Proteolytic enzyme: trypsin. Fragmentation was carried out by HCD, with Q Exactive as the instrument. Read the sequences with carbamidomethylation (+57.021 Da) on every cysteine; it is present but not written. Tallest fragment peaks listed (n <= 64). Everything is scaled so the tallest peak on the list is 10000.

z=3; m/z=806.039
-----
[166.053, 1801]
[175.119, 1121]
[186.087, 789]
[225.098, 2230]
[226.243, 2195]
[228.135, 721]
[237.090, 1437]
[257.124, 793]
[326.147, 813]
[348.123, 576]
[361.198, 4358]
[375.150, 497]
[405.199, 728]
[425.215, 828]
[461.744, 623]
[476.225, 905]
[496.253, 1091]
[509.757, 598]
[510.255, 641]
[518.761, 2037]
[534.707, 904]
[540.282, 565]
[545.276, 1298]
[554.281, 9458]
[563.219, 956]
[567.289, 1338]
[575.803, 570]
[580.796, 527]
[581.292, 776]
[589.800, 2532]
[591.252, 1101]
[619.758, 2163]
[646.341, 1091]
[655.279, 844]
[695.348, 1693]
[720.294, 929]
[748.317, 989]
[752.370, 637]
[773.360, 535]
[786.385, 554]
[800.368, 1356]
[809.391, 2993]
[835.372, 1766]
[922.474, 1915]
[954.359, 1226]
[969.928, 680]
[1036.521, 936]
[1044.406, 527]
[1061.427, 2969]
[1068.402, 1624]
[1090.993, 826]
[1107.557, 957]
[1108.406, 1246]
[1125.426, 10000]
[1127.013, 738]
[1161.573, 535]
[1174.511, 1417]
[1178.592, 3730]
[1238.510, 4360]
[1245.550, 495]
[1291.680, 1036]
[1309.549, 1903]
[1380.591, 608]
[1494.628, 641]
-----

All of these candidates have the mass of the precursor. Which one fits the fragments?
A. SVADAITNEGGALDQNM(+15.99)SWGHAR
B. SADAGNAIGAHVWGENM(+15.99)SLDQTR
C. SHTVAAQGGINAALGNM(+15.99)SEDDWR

SHTVAAQGGINAALGNM(+15.99)SEDDWR, listed as C. Looking at matched b and y ions, we get 1 for A, 1 for B and 35 for C.

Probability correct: 99%
Peak labels: [(1125.426, "y9"), (554.281, "b12^2"), (1238.510, "y10"), (361.198, "y2"), (1178.592, "b13"), (809.391, "b9"), (1061.427, "y9-CH4SO"), (589.800, "b13^2"), (225.098, "b2"), (619.758, "y10^2"), (518.761, "b11^2"), (922.474, "b10"), (1309.549, "y11"), (695.348, "b7"), (1068.402, "y8"), (1174.511, "y10-CH4SO"), (800.368, "precursor-NH3^3"), (567.289, "b6"), (545.276, "b12-H2O^2"), (1108.406, "y9-NH3"), (954.359, "y7"), (175.119, "y1"), (591.252, "y4"), (496.253, "b5"), (646.341, "b14^2"), (1291.680, "b14"), (1107.557, "b12"), (563.219, "y9^2"), (1036.521, "b11"), (720.294, "y5"), (476.225, "y3"), (534.707, "y8^2"), (655.279, "y11^2"), (425.215, "b4"), (326.147, "b3"), (257.124, "AQG internal"), (186.087, "QG internal"), (581.292, "b13-NH3^2"), (405.199, "b9^2"), (228.135, "IN internal"), (510.255, "b11-NH3^2"), (1494.628, "y13"), (752.370, "b8"), (461.744, "b10^2"), (1380.591, "y12"), (509.757, "b11-H2O^2"), (1161.573, "b13-NH3"), (580.796, "b13-H2O^2"), (1245.550, "y11-CH4SO")]